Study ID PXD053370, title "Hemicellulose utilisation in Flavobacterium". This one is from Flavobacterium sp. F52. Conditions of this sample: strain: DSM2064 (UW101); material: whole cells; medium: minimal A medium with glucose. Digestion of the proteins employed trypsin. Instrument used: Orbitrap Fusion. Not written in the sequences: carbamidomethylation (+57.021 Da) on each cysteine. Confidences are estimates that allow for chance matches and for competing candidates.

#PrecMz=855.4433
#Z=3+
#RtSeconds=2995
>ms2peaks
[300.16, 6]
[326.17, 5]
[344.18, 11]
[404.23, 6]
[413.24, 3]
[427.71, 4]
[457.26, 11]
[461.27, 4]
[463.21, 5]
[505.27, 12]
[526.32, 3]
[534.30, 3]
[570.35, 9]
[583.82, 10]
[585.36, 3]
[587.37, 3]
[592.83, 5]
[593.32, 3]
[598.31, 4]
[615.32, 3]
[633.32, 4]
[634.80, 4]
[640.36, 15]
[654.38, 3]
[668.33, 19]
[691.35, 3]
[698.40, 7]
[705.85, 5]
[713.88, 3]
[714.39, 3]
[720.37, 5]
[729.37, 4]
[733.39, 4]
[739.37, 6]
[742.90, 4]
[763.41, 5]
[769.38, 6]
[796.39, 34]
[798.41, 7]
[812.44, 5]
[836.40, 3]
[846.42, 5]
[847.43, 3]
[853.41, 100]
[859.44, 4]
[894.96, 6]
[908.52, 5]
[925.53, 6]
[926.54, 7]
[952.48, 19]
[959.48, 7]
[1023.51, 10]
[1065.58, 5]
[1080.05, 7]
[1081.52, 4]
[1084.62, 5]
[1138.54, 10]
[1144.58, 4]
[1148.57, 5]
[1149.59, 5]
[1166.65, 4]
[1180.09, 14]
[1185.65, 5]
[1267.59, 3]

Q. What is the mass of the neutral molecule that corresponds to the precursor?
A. Mass (neutral) 2563.308 Da, computed as (m/z − 1.00728) × 3.

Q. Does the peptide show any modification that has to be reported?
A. Modifications to report: none.

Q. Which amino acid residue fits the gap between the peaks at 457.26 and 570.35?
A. Difference 113.09, in line with leucine or isoleucine (L/I) (residue mass 113.08).

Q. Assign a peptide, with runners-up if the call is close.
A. LTELLQNLSATLEGEVGGAYTTQR (confidence 0.99)

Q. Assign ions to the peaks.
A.
| m/z | ion |
|---|---|
| 404.23 | y3 |
| 505.27 | y4 |
| 668.33 | y5 |
| 739.37 | y6 |
| 796.39 | y7 |
| 853.41 | y8 |
| 952.48 | y9 |
| 1081.52 | y10 |
| 1138.54 | y11 |
| 1267.59 | y12 |
| 344.18 | b3 |
| 457.26 | b4 |
| 570.35 | b5 |
| 698.40 | b6 |
| 925.53 | b8 |
| 326.17 | b3-H2O |
| 1065.58 | b10-H2O |
| 1166.65 | b11-H2O |
| 300.16 | int(LEG) |
| 926.54 | b8 M+1 |

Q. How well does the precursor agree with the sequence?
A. We calculate m/z 855.4449, so the error is -1.9 ppm.